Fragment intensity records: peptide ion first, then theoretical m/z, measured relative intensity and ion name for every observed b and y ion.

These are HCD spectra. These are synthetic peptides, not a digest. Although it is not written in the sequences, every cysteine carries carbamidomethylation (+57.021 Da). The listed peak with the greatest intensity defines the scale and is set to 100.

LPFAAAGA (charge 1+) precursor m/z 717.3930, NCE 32
147.076/8 y2
211.144/64 b2
218.114/14 y3
289.151/8 y4
358.213/71 b3
360.188/14 y5
429.250/100 b4
500.287/75 b5
507.256/5 y6
571.324/44 b6
604.309/41 y7
628.345/14 b7

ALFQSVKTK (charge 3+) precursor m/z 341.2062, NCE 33
147.113/18 y1
185.128/19 b2
248.160/46 y2
281.682/2 y5²⁺
345.711/2 y6²⁺
376.255/53 y3
419.245/8 y7²⁺
475.324/18 y4
562.356/100 y5
690.414/27 y6
837.483/7 y7

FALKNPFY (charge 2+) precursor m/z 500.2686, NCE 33
182.081/100 y1
219.113/66 b2
329.150/19 y2
426.202/28 y3
540.245/12 y4
574.335/90 b5
668.340/23 y5
671.388/17 b6
818.456/14 b7

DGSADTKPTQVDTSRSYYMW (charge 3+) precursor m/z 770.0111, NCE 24
173.056/4 b2
205.097/67 y1
260.088/10 b3
331.125/2 b4
336.138/28 y2
446.152/5 b5
499.201/4 y3
501.230/2 b10²⁺
547.199/7 b6
550.765/2 b11²⁺
658.802/3 b13²⁺
675.294/5 b7
780.368/6 b15²⁺
817.369/2 y13²⁺
823.884/5 b16²⁺
873.395/3 b9
881.417/2 y14²⁺
905.397/33 y6
931.941/4 y15²⁺
986.948/74 b18²⁺
989.454/11 y16²⁺
992.429/3 y7
1001.453/6 b10
1024.973/12 y17²⁺
1052.468/100 b19²⁺
1068.489/3 y18²⁺
1093.477/6 y8
1208.504/7 y9
1307.573/3 y10

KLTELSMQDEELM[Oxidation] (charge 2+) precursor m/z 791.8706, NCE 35
166.053/100 y1
242.186/4 b2
279.137/44 y2
343.234/4 b3
472.277/5 b4
523.763/1 b9²⁺
585.361/10 b5
672.393/5 b6
803.433/4 b7
931.492/4 b8
1046.519/6 b9
1175.561/4 b10
1304.604/5 b11

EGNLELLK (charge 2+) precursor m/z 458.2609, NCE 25
147.113/72 y1
187.071/4 b2
260.197/48 y2
301.114/4 b3
308.207/1 y5²⁺
365.229/6 y6²⁺
373.281/69 y3
393.740/1 y7²⁺
414.198/1 b4
502.324/100 y4
615.408/33 y5
729.451/14 y6
786.472/10 y7

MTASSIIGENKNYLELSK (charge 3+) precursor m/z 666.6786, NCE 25
233.095/19 b2
234.145/2 y2
304.133/2 b3
347.229/2 y3
391.165/1 b4
476.271/1 y4
554.803/2 y9²⁺
589.356/1 y5
647.836/8 y11²⁺
704.365/12 b7
760.920/6 y13²⁺
804.436/13 y14²⁺
847.952/34 y15²⁺
866.462/3 y7
883.470/100 y16²⁺
933.994/66 y17²⁺
1294.664/3 y11

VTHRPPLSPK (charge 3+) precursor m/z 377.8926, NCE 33
147.113/35 y1
201.123/12 b2
244.166/100 y2
247.645/1 b4²⁺
296.172/4 b5²⁺
319.697/4 y6²⁺
331.198/32 y3
344.698/22 b6²⁺
397.748/14 y7²⁺
401.240/6 b7²⁺
444.282/1 y4
444.756/9 b8²⁺
466.277/53 y8²⁺
493.283/2 b9²⁺
494.283/6 b4
516.801/49 y9²⁺
541.334/10 y5
638.387/40 y6
688.389/18 b6
794.488/14 y7
801.473/3 b7
888.505/3 b8

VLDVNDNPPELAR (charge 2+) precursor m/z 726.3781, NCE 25
175.119/5 y1
213.160/15 b2
246.156/7 y2
328.187/38 b3
341.698/2 y6²⁺
359.240/6 y3
427.255/10 b4
488.283/1 y4
513.254/3 y9²⁺
541.298/4 b5
562.788/4 y10²⁺
585.336/15 y5
620.302/4 y11²⁺
656.325/8 b6
676.844/4 y12²⁺
682.388/100 y6
770.368/11 b7
796.431/28 y7
867.421/2 b8
911.458/20 y8
1025.501/48 y9
1124.569/11 y10
1239.596/28 y11